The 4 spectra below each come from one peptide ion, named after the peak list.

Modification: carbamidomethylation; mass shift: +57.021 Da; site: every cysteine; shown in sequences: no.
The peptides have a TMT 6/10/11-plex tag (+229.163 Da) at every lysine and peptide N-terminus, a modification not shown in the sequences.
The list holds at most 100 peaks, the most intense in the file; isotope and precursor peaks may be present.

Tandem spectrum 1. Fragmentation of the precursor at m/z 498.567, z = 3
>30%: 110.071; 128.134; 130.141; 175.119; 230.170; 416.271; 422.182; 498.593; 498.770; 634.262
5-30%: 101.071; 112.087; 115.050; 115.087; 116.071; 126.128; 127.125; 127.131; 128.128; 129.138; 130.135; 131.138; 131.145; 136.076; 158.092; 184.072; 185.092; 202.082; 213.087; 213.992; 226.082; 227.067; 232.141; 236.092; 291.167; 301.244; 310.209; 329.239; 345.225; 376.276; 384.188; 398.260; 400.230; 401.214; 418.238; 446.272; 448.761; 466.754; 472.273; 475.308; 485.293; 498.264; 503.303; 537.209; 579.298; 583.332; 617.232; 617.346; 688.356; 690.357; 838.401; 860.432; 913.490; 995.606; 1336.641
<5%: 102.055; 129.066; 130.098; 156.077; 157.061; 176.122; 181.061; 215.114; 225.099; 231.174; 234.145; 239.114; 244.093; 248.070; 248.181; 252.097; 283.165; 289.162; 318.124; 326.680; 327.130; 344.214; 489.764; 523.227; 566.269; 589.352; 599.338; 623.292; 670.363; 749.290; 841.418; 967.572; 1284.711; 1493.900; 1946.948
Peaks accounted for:
  175.119 y1
  422.182 y3
  537.209 y4
  634.262 y5
  749.290 y6
  329.239 b1
  416.271 b2
  503.303 b3
  617.346 b4
  860.432 b6
  158.092 y1-NH3
  318.124 y2-NH3
  617.232 y5-NH3
  398.260 b2-H2O
  485.293 b3-H2O
  599.338 b4-H2O
  301.244 a1
  475.308 a3
  589.352 a4
  184.072 internal-SN-H2O
  185.092 internal-DP-CO
  202.082 internal-SN
  213.087 internal-DP
  244.093 internal-QD
  248.070 internal-SC
  101.071 Imm-Q
  112.087 Imm-R-NH3
  230.170 intact tag
  126.128 reporter
  127.125 reporter
  127.131 reporter
  128.128 reporter
  128.134 reporter
  129.138 reporter
  130.135 reporter
  130.141 reporter
  131.138 reporter
  131.145 reporter
  176.122 y1 isotope
  231.174 intact tag isotope
First choice: VSSNQDPDSCR
Confidence: 99%
Molecular formula: C55[13C]4H97N18[15N]O24S

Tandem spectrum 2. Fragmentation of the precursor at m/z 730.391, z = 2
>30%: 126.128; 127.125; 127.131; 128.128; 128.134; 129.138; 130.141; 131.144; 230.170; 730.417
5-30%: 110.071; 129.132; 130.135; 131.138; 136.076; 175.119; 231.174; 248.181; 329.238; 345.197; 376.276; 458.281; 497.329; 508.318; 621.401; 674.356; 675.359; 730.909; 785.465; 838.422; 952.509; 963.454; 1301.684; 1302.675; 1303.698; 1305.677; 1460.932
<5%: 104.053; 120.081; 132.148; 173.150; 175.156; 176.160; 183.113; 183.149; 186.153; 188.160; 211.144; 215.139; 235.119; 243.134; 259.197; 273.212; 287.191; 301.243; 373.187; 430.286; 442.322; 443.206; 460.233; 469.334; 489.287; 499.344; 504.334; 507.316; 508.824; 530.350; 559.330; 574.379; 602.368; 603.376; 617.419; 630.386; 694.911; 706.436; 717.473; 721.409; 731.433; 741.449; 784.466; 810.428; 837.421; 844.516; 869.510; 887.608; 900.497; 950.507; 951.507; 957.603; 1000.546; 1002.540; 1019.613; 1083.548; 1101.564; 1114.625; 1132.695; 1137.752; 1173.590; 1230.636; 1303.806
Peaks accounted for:
  175.119 y1
  460.233 y4
  963.454 y8
  1173.590 y10
  287.191 b1
  497.329 b3
  741.449 b5
  869.510 b6
  1000.546 b7
  443.206 y4-NH3
  259.197 a1
  469.334 a3
  104.053 Imm-M
  120.081 Imm-F
  230.170 intact tag
  126.128 reporter
  127.125 reporter
  127.131 reporter
  128.128 reporter
  128.134 reporter
  129.132 reporter
  129.138 reporter
  130.135 reporter
  130.141 reporter
  131.138 reporter
  131.144 reporter
  132.148 reporter isotope
  231.174 intact tag isotope
First choice: GPLPFQMPGMR
Confidence: 90%
Molecular formula: C63[13C]4H107N16[15N]O15S2

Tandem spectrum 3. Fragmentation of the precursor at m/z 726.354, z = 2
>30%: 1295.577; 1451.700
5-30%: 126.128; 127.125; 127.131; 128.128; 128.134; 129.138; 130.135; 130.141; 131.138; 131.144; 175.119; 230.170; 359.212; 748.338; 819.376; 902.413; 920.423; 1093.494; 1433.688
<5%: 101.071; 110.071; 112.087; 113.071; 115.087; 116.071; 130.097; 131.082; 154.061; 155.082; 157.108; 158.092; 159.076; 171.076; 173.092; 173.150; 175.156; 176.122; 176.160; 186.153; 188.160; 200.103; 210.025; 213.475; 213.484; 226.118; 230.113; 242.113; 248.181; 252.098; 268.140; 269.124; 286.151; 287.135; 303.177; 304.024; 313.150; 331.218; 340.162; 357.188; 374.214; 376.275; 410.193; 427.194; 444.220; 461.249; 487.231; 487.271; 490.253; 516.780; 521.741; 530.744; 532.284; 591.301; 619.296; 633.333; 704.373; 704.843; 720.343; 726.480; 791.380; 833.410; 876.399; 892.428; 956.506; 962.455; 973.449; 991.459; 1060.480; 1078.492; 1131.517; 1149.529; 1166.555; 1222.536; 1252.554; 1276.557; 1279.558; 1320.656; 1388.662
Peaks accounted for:
  175.119 y1
  303.177 y2
  374.214 y3
  461.249 y4
  532.284 y5
  633.333 y6
  704.373 y7
  833.410 y8
  962.455 y9
  1093.494 y10
  359.212 b1
  490.253 b2
  619.296 b3
  748.338 b4
  819.376 b5
  920.423 b6
  991.459 b7
  1078.492 b8
  1149.529 b9
  157.108 y1-H2O
  158.092 y1-NH3
  286.151 y2-NH3
  357.188 y3-NH3
  444.220 y4-NH3
  902.413 b6-H2O
  973.449 b7-H2O
  1060.480 b8-H2O
  1131.517 b9-H2O
  331.218 a1
  591.301 a3
  720.343 a4
  791.380 a5
  892.428 a6
  1451.700 p
  230.113 internal-ASA
  269.124 internal-SAQ-H2O
  287.135 internal-SAQ
  101.071 Imm-Q
  112.087 Imm-R-NH3
  230.170 intact tag
  126.128 reporter
  127.125 reporter
  127.131 reporter
  128.128 reporter
  128.134 reporter
  129.138 reporter
  130.135 reporter
  130.141 reporter
  131.138 reporter
  131.144 reporter
  176.122 y1 isotope
First choice: EMEEATASAQR
Confidence: 99%
Molecular formula: C55[13C]4H99N16[15N]O23S

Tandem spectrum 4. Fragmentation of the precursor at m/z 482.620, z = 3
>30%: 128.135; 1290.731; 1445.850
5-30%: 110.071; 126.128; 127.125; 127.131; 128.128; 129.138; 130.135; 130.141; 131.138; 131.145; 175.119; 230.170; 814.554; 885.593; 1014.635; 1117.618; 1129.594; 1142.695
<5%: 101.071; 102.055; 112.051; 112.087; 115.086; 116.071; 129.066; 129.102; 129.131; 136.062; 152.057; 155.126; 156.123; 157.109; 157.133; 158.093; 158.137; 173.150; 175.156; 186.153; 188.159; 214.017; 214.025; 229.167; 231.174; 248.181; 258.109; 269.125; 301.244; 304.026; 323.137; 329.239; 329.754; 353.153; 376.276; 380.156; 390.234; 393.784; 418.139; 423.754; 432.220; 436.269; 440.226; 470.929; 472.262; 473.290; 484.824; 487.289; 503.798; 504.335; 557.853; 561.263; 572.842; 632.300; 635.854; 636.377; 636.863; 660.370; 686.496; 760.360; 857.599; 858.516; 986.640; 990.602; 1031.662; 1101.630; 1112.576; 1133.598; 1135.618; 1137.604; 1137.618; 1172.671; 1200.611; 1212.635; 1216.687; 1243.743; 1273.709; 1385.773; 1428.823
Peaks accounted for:
  175.119 y1
  432.220 y3
  561.263 y4
  632.300 y5
  760.360 y6
  1117.618 y7
  329.239 b1
  686.496 b2
  814.554 b3
  885.593 b4
  1014.635 b5
  1142.695 b6
  636.377 b7++
  157.109 y1-H2O
  158.093 y1-NH3
  301.244 a1
  857.599 a4
  986.640 a5
  1445.850 p
  101.071 Imm-Q
  102.055 Imm-E
  112.087 Imm-R-NH3
  230.170 intact tag
  126.128 reporter
  127.125 reporter
  127.131 reporter
  128.128 reporter
  128.135 reporter
  129.131 reporter
  129.138 reporter
  130.135 reporter
  130.141 reporter
  131.138 reporter
  131.145 reporter
  231.174 intact tag isotope
First choice: VKQAEQER
Confidence: 99%
Molecular formula: C56[13C]8H110N16[15N]2O19

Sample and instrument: In terms of species, the sample is from Homo sapiens. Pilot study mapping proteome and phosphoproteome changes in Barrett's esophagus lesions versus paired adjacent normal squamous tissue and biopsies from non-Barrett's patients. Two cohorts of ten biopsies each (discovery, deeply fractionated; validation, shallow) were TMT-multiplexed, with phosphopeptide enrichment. Protease: trypsin. MS/MS acquired on Q Exactive HF-X. Processing: isotope clusters collapsed and converted to charge 1; other peaks left as measured.